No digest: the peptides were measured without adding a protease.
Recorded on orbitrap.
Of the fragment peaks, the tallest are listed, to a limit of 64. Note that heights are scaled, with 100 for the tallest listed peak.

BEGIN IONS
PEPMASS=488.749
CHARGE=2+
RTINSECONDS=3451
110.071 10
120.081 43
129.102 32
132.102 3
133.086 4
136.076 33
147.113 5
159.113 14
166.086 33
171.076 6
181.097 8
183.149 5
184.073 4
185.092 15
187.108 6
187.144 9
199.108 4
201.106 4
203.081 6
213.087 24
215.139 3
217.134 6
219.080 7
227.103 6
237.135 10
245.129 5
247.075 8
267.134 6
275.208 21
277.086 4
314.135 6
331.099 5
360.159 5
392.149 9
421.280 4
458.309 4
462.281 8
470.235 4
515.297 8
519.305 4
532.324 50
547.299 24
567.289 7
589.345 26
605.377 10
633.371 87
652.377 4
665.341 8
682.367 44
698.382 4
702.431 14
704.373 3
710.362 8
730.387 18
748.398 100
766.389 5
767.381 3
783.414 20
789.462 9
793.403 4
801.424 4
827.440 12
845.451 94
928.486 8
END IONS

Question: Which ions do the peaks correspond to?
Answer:
y1: 166.086
y4: 532.324
y5: 633.371
y6: 748.398
y7: 845.451
y4-NH3: 515.297
y6-H2O: 730.387
y7-H2O: 827.440
b7-H2O: 793.403
a2: 201.106
int. TP-H2O: 181.097
int. PD-CO: 185.092
int. TP: 199.108
int. PD: 213.087
int. PDT: 314.135
int. DTPR: 470.235
int. PDTPR: 567.289
immonium F: 120.081

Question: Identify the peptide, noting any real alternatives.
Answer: MPDTPRLF
Certainty: firm, 99%